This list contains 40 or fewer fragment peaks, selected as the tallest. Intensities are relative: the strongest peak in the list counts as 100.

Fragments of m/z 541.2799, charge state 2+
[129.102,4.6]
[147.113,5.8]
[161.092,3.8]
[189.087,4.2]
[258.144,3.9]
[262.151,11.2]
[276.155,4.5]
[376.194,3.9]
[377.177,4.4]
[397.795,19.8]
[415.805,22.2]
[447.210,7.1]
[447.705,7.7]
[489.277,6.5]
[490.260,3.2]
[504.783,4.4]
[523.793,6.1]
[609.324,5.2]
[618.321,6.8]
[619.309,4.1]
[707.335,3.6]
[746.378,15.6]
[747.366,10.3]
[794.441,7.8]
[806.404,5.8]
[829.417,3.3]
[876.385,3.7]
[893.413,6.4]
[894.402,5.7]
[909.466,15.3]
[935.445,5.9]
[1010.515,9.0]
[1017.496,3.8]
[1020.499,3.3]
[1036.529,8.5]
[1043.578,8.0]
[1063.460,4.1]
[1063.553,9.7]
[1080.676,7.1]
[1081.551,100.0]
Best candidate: ATDK(cam)SFVEK - 0.75
Neutral mass: 1080.545 Da
Fragment matches: 129.102 y1-H2O | 147.113 y1 | 258.144 y2-H2O | 276.155 y2 | 609.324 y5 | 707.335 b6 | 794.441 y6 | 806.404 b7 | 909.466 y7 | 935.445 b8 | 1010.515 y8 | 1081.551 precursor

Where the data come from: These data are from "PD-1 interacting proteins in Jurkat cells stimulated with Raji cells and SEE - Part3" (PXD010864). The sample under study is from Homo sapiens. Affinity purification-mass spectrometry of Twin-Strep-tagged PD-1 expressed in Jurkat T cells to define the PD-1 interactome after contact with Raji B cells, with or without PD-L1 and the superantigen SEE. Cells were lysed before or 2 and 5 min after contact, with untagged PD-1 Jurkat cells as specificity controls, in three biological replicates. The runs here are peak lists from data-dependent runs used for spectral library building. Recorded for this sample: strain: Jurkat T cells with Raji B cells; material: cell lysate; extract: Strep-Tactin affinity purification of PD-1 complexes. The enzyme used for digestion was trypsin. The instrument in this experiment was Orbitrap Fusion Lumos. These are deconvoluted peaks, so an ion of higher charge, the precursor included, can appear at its 1+ m/z.